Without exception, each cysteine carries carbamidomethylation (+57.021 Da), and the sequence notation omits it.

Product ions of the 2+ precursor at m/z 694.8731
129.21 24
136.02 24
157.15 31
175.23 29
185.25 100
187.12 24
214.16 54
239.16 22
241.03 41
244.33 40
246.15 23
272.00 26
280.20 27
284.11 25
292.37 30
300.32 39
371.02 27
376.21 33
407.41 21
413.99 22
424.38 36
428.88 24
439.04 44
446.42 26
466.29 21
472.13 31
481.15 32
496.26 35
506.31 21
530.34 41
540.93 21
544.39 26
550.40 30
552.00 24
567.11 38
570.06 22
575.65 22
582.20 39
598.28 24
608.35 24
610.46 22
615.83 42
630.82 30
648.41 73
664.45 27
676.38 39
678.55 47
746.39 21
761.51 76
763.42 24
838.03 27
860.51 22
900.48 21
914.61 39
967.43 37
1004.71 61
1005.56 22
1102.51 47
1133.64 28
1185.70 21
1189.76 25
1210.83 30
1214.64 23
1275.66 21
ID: LAAEGSVLTETAAR (0.99)
PTMs: none
Calculated monoisotopic mass: 1387.7307 Da
Precursor error: +0.7 ppm
Bond coverage: 9 of 13
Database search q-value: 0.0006
Protein match: Oxidoreductase, putative (DR_1890, Q9RT75)
Location: 249-262
Order not shown by the fragments: G5-S6, T9-A12
Assigned peaks: a2 or y1-H2O (157.15), y1 (175.23), b2 (185.25), y2 (246.15), b5-H2O (424.38), b7-H2O (610.46), y6 (648.41), y7 (761.51), y8 (860.51), y10 (1004.71), y10 isotope (1005.56), y11 (1133.64), b13 (1214.64), y13 (1275.66)

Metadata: Cleavage enzyme: trypsin. Fragmentation = HCD. Fragment tolerance: 0.5 m/z.